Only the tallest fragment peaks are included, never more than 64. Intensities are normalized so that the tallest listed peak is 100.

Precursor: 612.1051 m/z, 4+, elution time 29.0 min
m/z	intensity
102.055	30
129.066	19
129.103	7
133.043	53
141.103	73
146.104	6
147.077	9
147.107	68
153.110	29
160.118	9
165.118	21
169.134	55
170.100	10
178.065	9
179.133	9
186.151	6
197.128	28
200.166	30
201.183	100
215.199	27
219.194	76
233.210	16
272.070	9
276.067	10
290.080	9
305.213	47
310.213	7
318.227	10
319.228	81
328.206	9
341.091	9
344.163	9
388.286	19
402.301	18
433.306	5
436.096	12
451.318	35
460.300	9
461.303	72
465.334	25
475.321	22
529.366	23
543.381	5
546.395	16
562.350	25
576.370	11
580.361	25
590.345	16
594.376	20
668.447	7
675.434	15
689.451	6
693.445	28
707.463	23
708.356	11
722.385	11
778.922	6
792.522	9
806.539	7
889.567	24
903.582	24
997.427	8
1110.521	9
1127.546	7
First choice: LK(itraq8)EC(cam)C(cam)DK(itraq8)PLLEK(itraq8)
Reliability: 0.90
Also possible: none
Formula: C86[13C]21H185N26[15N]3O30S2
Share of listed intensity explained: 24%
Cleavages seen: 7 of 11
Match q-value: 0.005
Source protein: Albumin (ALB, P02769)
Location: 298-309
Organism: Bos taurus
Residues whose order the peaks leave open: L1-K2, C4-D6, P8-L9
Assigned peaks:
102.055	30	Imm-E
129.066	19	unassigned
129.103	7	unassigned
133.043	53	Imm-C(cam)
141.103	73	unassigned
146.104	6	unassigned
147.077	9	unassigned
147.107	68	unassigned
153.110	29	unassigned
160.118	9	unassigned
165.118	21	unassigned
169.134	55	unassigned
170.100	10	unassigned
178.065	9	unassigned
179.133	9	unassigned
186.151	6	unassigned
197.128	28	unassigned
200.166	30	unassigned
201.183	100	unassigned
215.199	27	unassigned
219.194	76	unassigned
233.210	16	unassigned
272.070	9	unassigned
276.067	10	unassigned
290.080	9	unassigned
305.213	47	cleaved tag
310.213	7	unassigned
318.227	10	unassigned
319.228	81	unassigned
328.206	9	unassigned
341.091	9	unassigned
344.163	9	unassigned
388.286	19	unassigned
402.301	18	unassigned
433.306	5	y1-H2O
436.096	12	unassigned
451.318	35	y1
460.300	9	unassigned
461.303	72	unassigned
465.334	25	unassigned
475.321	22	unassigned
529.366	23	b2-NH3
543.381	5	unassigned
546.395	16	b2
562.350	25	y2-H2O
576.370	11	unassigned
580.361	25	y2
590.345	16	unassigned
594.376	20	unassigned
668.447	7	y6++
675.434	15	b3
689.451	6	unassigned
693.445	28	y3
707.463	23	unassigned
708.356	11	unassigned
722.385	11	unassigned
778.922	6	unassigned
792.522	9	unassigned
806.539	7	unassigned
889.567	24	unassigned
903.582	24	y5
997.427	8	unassigned
1110.521	9	b6
1127.546	7	unassigned

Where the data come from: The material is from Capra hircus. The enzyme used for digestion was trypsin. Data were collected on Q Exactive HF.